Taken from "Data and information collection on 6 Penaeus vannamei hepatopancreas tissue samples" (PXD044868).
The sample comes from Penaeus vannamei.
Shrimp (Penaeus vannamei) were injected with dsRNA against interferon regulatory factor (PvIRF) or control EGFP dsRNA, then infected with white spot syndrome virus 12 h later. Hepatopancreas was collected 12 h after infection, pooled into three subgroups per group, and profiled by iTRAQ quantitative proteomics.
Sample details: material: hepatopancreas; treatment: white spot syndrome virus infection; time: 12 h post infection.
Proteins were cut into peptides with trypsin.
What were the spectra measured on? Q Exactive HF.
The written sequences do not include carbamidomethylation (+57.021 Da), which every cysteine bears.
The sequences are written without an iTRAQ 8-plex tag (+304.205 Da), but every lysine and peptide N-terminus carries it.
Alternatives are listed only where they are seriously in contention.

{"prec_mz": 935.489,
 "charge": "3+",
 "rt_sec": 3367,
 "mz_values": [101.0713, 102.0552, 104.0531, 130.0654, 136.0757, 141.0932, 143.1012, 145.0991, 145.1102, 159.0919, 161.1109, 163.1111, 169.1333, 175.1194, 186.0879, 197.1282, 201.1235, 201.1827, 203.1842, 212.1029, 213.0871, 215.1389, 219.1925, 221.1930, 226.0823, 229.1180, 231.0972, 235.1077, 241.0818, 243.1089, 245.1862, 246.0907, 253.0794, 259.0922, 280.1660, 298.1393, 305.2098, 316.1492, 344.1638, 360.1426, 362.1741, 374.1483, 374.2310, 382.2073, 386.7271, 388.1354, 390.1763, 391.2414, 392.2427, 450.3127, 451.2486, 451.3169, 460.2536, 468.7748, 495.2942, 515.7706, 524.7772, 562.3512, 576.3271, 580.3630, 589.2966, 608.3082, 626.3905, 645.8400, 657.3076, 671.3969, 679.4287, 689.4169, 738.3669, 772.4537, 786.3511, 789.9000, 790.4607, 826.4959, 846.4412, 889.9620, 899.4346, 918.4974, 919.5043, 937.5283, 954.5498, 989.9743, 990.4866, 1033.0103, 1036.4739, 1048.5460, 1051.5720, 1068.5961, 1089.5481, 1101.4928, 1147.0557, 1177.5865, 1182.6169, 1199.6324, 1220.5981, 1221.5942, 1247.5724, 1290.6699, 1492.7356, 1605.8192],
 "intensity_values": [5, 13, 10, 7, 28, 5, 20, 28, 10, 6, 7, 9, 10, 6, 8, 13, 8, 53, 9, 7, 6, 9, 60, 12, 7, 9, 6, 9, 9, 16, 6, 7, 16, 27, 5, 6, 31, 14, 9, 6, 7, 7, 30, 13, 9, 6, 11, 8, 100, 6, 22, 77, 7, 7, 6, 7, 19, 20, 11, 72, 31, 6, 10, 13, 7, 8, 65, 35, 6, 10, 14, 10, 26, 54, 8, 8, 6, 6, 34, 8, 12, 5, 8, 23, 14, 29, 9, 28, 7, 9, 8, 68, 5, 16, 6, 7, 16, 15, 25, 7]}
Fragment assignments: 451.3169 y_1 +K, 580.3630 y_2 +E, 679.4287 y_3 +V, 826.4959 y_4 +F, 954.5498 y_5 +Q, 1068.5961 y_6 +N, 1199.6324 y_7 +M, 392.2427 b_1 +S, 576.3271 b_3 +PS, 689.4169 b_4 +L, 790.4607 b_5 +T, 919.5043 b_6 +E, 1048.5460 b_7 +E, 1177.5865 b_8 +E, 1290.6699 b_9 +L, 1492.7356 b_11 +SD, 1605.8192 b_12 +L, 562.3512 y_2-H2O, 937.5283 y_5-NH3, 468.7748 y_5-H2O++, 1051.5720 y_6-NH3, 1182.6169 y_7-NH3, 671.3969 b_4-H2O, 772.4537 b_5-H2O, 197.1282 internal-LT-H2O, 201.1235 internal-SL, 213.0871 internal-TE-H2O, 215.1389 internal-LT, 229.1180 internal-DL, 231.0972 internal-TE, 241.0818 internal-EE-H2O, 243.1089 internal-NQ, 246.0907 internal-MN, 259.0922 internal-EE, 298.1393 internal-LSD-H2O, 316.1492 internal-LSD, 374.1483 internal-MNQ, 388.1354 internal-EEE, 390.1763 internal-NQF, 657.3076 internal-PSLTEE, 101.0713 imm(Q), 102.0552 imm(E), 104.0531 imm(M), 305.2098 intact tag
Ranking:
1) SPSLTEEELSDLMNQFVEK (firm, 99%)
PTMs: only the fixed ones | Intensity explained: 58% | Backbone bonds with an ion: 16 of 18 | Protein match: carbonyl reductase (NADPH) (C7M84_021111, A0A423SAA1) | Residues: 199-217